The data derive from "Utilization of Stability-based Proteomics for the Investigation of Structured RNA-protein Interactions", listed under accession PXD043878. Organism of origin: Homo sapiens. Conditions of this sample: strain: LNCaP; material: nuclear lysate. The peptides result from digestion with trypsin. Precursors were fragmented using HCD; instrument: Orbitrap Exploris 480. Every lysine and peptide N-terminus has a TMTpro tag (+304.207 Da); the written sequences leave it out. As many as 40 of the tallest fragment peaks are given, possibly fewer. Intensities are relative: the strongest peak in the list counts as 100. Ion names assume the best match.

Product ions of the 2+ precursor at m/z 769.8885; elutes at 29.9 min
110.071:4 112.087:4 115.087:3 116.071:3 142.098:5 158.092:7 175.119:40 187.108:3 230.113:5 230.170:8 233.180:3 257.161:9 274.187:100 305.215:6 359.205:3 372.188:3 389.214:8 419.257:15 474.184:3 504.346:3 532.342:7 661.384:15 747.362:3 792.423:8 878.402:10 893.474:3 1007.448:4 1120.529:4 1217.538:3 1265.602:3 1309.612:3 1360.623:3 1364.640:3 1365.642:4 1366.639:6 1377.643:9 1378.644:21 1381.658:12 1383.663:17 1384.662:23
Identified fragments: y1 +R = 175.119, y2 +V = 274.187, y3 +D = 389.214, y6 +TQE = 747.362, y7 +M = 878.402, y8 +E = 1007.448, y9 +I = 1120.529, b1 +N = 419.257, b2 +I = 532.342, b3 +E = 661.384, b4 +M = 792.423, b5 +T = 893.474, b8 +QED = 1265.602, y1-NH3 = 158.092, y2-NH3 = 257.161, y3-NH3 = 372.188, a2 = 504.346, TQ internal = 230.113, TQED internal = 474.184, immonium R-NH3 = 112.087, whole tag = 305.215
Candidates, best first:
1) NIEMTQEDVR, confident
Modified residues: only the fixed ones; Formula: C57[13C]7H108N16[15N]2O23S; Bonds covered: 8 of 9; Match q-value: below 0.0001; Protein match: U5 small nuclear ribonucleoprotein 200 kDa helicase (SNRNP200, O75643); Residues: 638-647; Protein's organism: Homo sapiens; Neutral mass: 1537.762 Da; Stretches of unproven order: Q6-E7